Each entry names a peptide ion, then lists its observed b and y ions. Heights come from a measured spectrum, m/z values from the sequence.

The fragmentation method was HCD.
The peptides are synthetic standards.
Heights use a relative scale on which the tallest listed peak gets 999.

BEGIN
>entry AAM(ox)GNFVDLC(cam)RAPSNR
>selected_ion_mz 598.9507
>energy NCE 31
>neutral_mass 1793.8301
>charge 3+
143.081 , 67 "b(2)";
175.119 , 31 "y(1)";
290.117 , 35 "b(3)";
347.138 , 7 "b(4)";
430.711 , 25 "y(7)^2+";
473.247 , 44 "y(4)";
487.253 , 270 "y(8)^2+";
544.284 , 36 "y(5)";
544.767 , 197 "y(9)^2+";
594.301 , 270 "y(10)^2+";
667.835 , 327 "y(11)^2+";
724.857 , 184 "y(12)^2+";
753.368 , 999 "y(13)^2+";
826.885 , 193 "y(14)^2+";
862.404 , 24 "y(15)^2+"
END

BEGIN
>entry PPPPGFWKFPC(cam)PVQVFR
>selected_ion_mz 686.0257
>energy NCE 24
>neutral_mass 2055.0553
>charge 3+
175.119 , 44 "y(1)";
195.113 , 210 "b(2)";
373.221 , 28 "y(6)^2+";
421.256 , 17 "y(3)";
453.237 , 49 "y(7)^2+";
454.245 , 19 "b(8)^2+";
501.763 , 830 "y(8)^2+";
527.779 , 372 "b(9)^2+";
549.314 , 71 "y(4)";
575.297 , 302 "y(9)^2+";
576.305 , 93 "b(10)^2+";
593.308 , 57 "b(6)";
639.345 , 27 "y(10)^2+";
648.383 , 20 "y(5)";
656.321 , 213 "b(11)^2+";
732.384 , 26 "y(11)^2+";
745.436 , 425 "y(6)";
754.381 , 22 "b(13)^2+";
779.388 , 157 "b(7)";
805.919 , 35 "y(12)^2+";
834.429 , 30 "y(13)^2+";
867.945 , 27 "b(15)^2+";
882.956 , 193 "y(14)^2+";
905.466 , 77 "y(7)";
907.482 , 220 "b(8)";
931.482 , 999 "y(15)^2+";
980.009 , 121 "y(16)^2+";
1002.519 , 591 "y(8)";
1054.551 , 208 "b(9)";
1149.587 , 75 "y(9)"
END

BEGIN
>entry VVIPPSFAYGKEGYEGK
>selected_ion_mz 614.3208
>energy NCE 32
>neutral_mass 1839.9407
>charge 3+
147.113 , 22 "y(1)";
199.144 , 391 "b(2)";
204.134 , 79 "y(2)";
312.228 , 25 "b(3)";
333.177 , 23 "y(3)";
434.214 , 5 "y(8)^2+";
496.240 , 5 "y(4)";
553.262 , 40 "y(5)";
624.798 , 25 "y(11)^2+";
668.314 , 37 "y(12)^2+";
682.304 , 35 "y(6)";
716.841 , 249 "y(13)^2+";
765.367 , 999 "y(14)^2+";
810.399 , 10 "y(7)";
821.909 , 50 "y(15)^2+";
867.421 , 57 "y(8)";
1030.484 , 38 "y(9)";
1101.521 , 40 "y(10)";
1248.589 , 12 "y(11)";
1335.622 , 16 "y(12)";
1432.674 , 50 "y(13)"
END

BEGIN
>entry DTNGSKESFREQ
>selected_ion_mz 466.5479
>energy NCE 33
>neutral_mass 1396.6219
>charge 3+
147.076 , 999 "y(1)";
217.082 , 794 "b(2)";
432.220 , 175 "y(3)";
462.233 , 232 "y(7)^2+";
505.749 , 88 "y(8)^2+";
534.259 , 388 "y(9)^2+";
579.289 , 194 "y(4)";
591.281 , 668 "y(10)^2+";
641.805 , 86 "y(11)^2+";
666.321 , 381 "y(5)";
795.363 , 370 "y(6)";
923.458 , 107 "y(7)"
END

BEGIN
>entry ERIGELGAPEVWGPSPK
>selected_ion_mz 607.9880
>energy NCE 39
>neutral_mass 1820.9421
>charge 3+
147.113 , 339 "y(1)";
243.140 , 122 "y(5)^2+";
244.166 , 952 "y(2)";
286.151 , 155 "b(2)";
331.198 , 69 "y(3)";
428.250 , 260 "y(4)";
456.257 , 79 "b(4)";
485.272 , 999 "y(5)";
498.761 , 179 "y(9)^2+";
576.306 , 44 "b(11)^2+";
585.299 , 551 "b(5)";
671.351 , 922 "y(6)";
698.383 , 119 "b(6)";
755.405 , 914 "b(7)";
770.420 , 581 "y(7)";
826.442 , 688 "b(8)";
899.462 , 375 "y(8)";
996.515 , 461 "y(9)";
1052.537 , 285 "b(10)";
1124.573 , 50 "y(11)"
END

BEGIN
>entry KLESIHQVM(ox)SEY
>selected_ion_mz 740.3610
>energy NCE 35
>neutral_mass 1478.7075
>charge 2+
182.081 , 531 "y(1)";
242.186 , 194 "b(2)";
311.124 , 37 "y(2)";
354.706 , 116 "b(6)^2+";
371.229 , 166 "b(3)";
398.156 , 75 "y(3)";
418.735 , 999 "b(7)^2+";
458.261 , 69 "b(4)";
468.269 , 515 "b(8)^2+";
541.787 , 450 "b(9)^2+";
545.191 , 78 "y(4)";
571.345 , 239 "b(5)";
585.303 , 154 "b(10)^2+";
649.824 , 110 "b(11)^2+";
708.404 , 765 "b(6)";
836.462 , 442 "b(7)";
909.377 , 143 "y(7)";
935.531 , 356 "b(8)";
1082.566 , 87 "b(9)";
1109.493 , 35 "y(9)";
1169.598 , 33 "b(10)";
1238.536 , 42 "y(10)"
END

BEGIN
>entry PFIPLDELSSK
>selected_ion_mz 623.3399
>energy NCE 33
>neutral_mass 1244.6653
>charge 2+
147.113 , 89 "y(1)";
234.145 , 25 "y(2)";
245.128 , 999 "b(2)";
321.177 , 32 "y(3)";
358.213 , 162 "b(3)";
434.261 , 26 "y(4)";
444.737 , 77 "y(8)^2+";
501.279 , 28 "y(9)^2+";
563.304 , 51 "y(5)";
678.330 , 42 "y(6)";
791.415 , 49 "y(7)";
888.467 , 869 "y(8)";
1001.551 , 154 "y(9)";
1148.620 , 59 "y(10)"
END

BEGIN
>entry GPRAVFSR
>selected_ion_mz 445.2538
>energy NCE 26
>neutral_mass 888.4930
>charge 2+
155.081 , 137 "b(2)";
175.119 , 836 "y(1)";
262.151 , 174 "y(2)";
311.183 , 249 "b(3)";
358.198 , 19 "b(7)^2+";
368.217 , 119 "y(6)^2+";
382.220 , 36 "b(4)";
409.219 , 380 "y(3)";
416.743 , 170 "y(7)^2+";
481.288 , 395 "b(5)";
508.288 , 407 "y(4)";
579.325 , 999 "y(5)";
628.357 , 599 "b(6)";
715.389 , 631 "b(7)"
END

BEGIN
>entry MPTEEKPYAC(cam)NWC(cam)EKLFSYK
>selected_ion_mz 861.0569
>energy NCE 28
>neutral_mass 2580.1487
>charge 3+
147.113 , 319 "y(1)";
199.108 , 157 "y(3)^2+";
229.101 , 202 "b(2)";
310.176 , 319 "y(2)";
330.148 , 153 "b(3)";
397.208 , 490 "y(3)";
459.191 , 127 "b(4)";
544.277 , 284 "y(4)";
588.233 , 285 "b(5)";
630.808 , 159 "y(9)^2+";
657.361 , 213 "y(5)";
716.328 , 192 "b(6)";
767.844 , 211 "y(11)^2+";
914.498 , 195 "y(7)";
933.421 , 999 "y(14)^2+";
997.469 , 248 "y(15)^2+";
1061.990 , 306 "y(16)^2+";
1074.529 , 412 "y(8)";
1177.035 , 446 "y(18)^2+";
1225.561 , 532 "y(19)^2+"
END

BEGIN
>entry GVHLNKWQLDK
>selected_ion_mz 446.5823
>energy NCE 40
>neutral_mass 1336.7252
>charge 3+
147.113 , 762 "y(1)";
157.097 , 143 "b(2)";
262.140 , 799 "y(2)";
294.156 , 999 "b(3)";
345.184 , 24 "y(5)^2+";
375.224 , 463 "y(3)";
407.240 , 255 "b(4)";
409.232 , 76 "y(6)^2+";
466.253 , 83 "y(7)^2+";
503.282 , 251 "y(4)";
521.283 , 127 "b(5)";
522.795 , 35 "y(8)^2+";
591.325 , 50 "y(9)^2+";
649.378 , 25 "b(6)";
689.362 , 275 "y(5)";
817.457 , 93 "y(6)";
835.457 , 26 "b(7)";
931.500 , 60 "y(7)";
1044.584 , 32 "y(8)"
END

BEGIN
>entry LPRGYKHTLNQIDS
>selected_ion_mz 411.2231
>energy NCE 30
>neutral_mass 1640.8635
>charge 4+
106.050 , 999 "y(1)";
211.144 , 189 "b(2)";
221.077 , 320 "y(2)";
358.216 , 49 "b(6)^2+";
394.224 , 135 "b(10)^3+";
436.911 , 279 "b(11)^3+";
477.269 , 290 "b(8)^2+";
533.811 , 393 "b(9)^2+";
587.330 , 126 "b(5)";
590.833 , 562 "b(10)^2+";
654.862 , 751 "b(11)^2+";
715.425 , 130 "b(6)"
END

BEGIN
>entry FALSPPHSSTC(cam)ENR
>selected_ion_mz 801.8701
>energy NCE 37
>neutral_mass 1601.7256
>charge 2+
175.119 , 385 "y(1)";
219.113 , 711 "b(2)";
289.162 , 255 "y(2)";
495.707 , 465 "y(8)^2+";
544.233 , 325 "y(9)^2+";
592.759 , 799 "y(10)^2+";
593.271 , 236 "b(11)^2+";
766.315 , 296 "y(6)";
853.347 , 999 "y(7)";
990.406 , 475 "y(8)";
1087.458 , 872 "y(9)";
1184.511 , 619 "y(10)";
1185.536 , 92 "b(11)";
1271.543 , 307 "y(11)"
END

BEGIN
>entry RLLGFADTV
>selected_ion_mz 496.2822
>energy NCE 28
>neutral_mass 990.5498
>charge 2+
118.086 , 202 "y(1)";
219.134 , 280 "y(2)";
270.192 , 36 "b(2)";
294.187 , 13 "b(5)^2+";
329.705 , 32 "b(6)^2+";
383.277 , 96 "b(3)";
405.198 , 6 "y(4)";
437.743 , 107 "b(8)^2+";
440.298 , 87 "b(4)";
587.366 , 401 "b(5)";
658.404 , 424 "b(6)";
773.430 , 999 "b(7)";
874.478 , 399 "b(8)"
END